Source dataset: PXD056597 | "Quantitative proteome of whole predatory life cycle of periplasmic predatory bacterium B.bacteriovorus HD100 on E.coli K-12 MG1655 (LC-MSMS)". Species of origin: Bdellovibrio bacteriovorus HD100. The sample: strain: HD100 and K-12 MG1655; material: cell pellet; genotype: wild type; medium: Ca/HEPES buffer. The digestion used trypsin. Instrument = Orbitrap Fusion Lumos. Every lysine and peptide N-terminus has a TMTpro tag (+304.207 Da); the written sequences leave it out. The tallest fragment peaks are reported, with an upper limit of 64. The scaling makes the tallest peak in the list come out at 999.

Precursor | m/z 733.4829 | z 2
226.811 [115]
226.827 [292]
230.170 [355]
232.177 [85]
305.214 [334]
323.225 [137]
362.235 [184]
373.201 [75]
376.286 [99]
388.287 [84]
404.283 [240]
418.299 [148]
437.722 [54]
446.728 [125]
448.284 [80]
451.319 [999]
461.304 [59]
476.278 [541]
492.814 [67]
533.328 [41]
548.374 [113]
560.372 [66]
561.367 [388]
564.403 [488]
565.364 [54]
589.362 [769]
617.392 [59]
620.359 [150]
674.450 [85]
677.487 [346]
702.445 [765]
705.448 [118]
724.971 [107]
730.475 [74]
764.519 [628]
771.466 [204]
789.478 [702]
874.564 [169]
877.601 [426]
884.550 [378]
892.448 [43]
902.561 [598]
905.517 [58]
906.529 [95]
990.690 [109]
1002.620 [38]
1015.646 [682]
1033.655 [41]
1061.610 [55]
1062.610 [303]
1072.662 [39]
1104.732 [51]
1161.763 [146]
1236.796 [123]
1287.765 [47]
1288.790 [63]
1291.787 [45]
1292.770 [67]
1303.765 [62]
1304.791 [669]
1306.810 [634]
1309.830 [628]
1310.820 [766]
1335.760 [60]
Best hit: GNILSLIK
Confidence in the match: near certain
PTMs: only the fixed ones; Formula: C55[13C]14H122N12[15N]4O17; Precursor error: -0.9 ppm; Cleavages seen: 7 of 7; Protein: UDP-N-acetyl-D-quinovosamine 4-epimerase (Bd1697, Q6MMD8); Protein positions: 159-166; Species: Bdellovibrio bacteriovorus; Neutral mass: 1464.951 Da; Order taken from the database: none
Annotation: 451.319 is y(1), 589.362 is b(3), 702.445 is b(4), 789.478 is b(5), 1015.646 is b(7), 764.519 is y(4), 902.561 is b(6), 476.278 is b(2), 564.403 is y(2), 877.601 is y(5), 561.367 is a(3), 884.550 is b(6)-H2O, 677.487 is y(3), 305.214 is tag ion, 771.466 is b(5)-H2O, 362.235 is b(1), 874.564 is a(6), 990.690 is y(6), 724.971 is precursor-NH3(2+), 674.450 is a(4), 448.284 is a(2), 1104.732 is y(7)
Likely co-fragmented peptide: VGVGLISAFAAR [z=2] - 461.304 is b(2), 560.372 is b(3), 617.392 is b(4), 730.475 is b(5), 905.517 is y(9), 1061.610 is y(11)